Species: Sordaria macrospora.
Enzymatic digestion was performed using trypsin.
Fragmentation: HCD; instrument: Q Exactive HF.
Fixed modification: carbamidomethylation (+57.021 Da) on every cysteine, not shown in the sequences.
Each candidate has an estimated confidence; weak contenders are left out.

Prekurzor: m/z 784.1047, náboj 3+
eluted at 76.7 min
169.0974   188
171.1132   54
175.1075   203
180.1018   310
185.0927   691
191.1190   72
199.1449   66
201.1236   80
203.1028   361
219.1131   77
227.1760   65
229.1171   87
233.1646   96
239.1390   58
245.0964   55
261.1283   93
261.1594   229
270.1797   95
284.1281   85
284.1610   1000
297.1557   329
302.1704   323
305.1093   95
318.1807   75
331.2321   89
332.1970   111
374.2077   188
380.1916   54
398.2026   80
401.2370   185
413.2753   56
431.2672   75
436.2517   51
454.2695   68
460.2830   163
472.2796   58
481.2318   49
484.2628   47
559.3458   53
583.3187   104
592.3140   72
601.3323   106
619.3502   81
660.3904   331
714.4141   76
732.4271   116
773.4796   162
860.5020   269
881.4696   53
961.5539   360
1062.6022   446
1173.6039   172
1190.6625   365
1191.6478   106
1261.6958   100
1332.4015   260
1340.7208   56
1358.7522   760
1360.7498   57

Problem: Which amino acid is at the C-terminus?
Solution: K, that is, lysine.

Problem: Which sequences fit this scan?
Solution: TTVVAFIIM[Oxidation]PAQTTSLTVEALK, confident

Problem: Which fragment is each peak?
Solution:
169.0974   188 [internal-PA]
171.1132   54 [internal-VA]
175.1075   203 [a2]
180.1018   310 [unknown]
185.0927   691 [b2-H2O]
191.1190   72 [internal-AF-CO]
199.1449   66 [internal-VV]
201.1236   80 [internal-TV]
203.1028   361 [b2]
219.1131   77 [internal-AF]
227.1760   65 [internal-II]
229.1171   87 [internal-VE]
233.1646   96 [internal-FI-CO]
239.1390   58 [unknown]
245.0964   55 [internal-M[Oxidation]P]
261.1283   93 [internal-IM[Oxidation]]
261.1594   229 [internal-FI]
270.1797   95 [internal-VVA]
284.1281   85 [unknown]
284.1610   1000 [b3-H2O]
297.1557   329 [internal-PAQ]
302.1704   323 [b3]
305.1093   95 [unknown]
318.1807   75 [internal-VAF]
331.2321   89 [y3]
332.1970   111 [internal-AFI]
374.2077   188 [internal-IIM[Oxidation]]
380.1916   54 [unknown]
398.2026   80 [internal-PAQT]
401.2370   185 [b4]
413.2753   56 [unknown]
431.2672   75 [internal-VAFI]
436.2517   51 [unknown]
454.2695   68 [b5-H2O]
460.2830   163 [y4]
472.2796   58 [b5]
481.2318   49 [unknown]
484.2628   47 [unknown]
559.3458   53 [y5]
583.3187   104 [unknown]
592.3140   72 [unknown]
601.3323   106 [b6-H2O]
619.3502   81 [b6]
660.3904   331 [y6]
714.4141   76 [b7-H2O]
732.4271   116 [b7]
773.4796   162 [y7]
860.5020   269 [y8]
881.4696   53 [unknown]
961.5539   360 [y9]
1062.6022   446 [y10]
1173.6039   172 [unknown]
1190.6625   365 [y11]
1191.6478   106 [unknown]
1261.6958   100 [y12]
1332.4015   260 [unknown]
1340.7208   56 [y13-H2O]
1358.7522   760 [y13]
1360.7498   57 [unknown]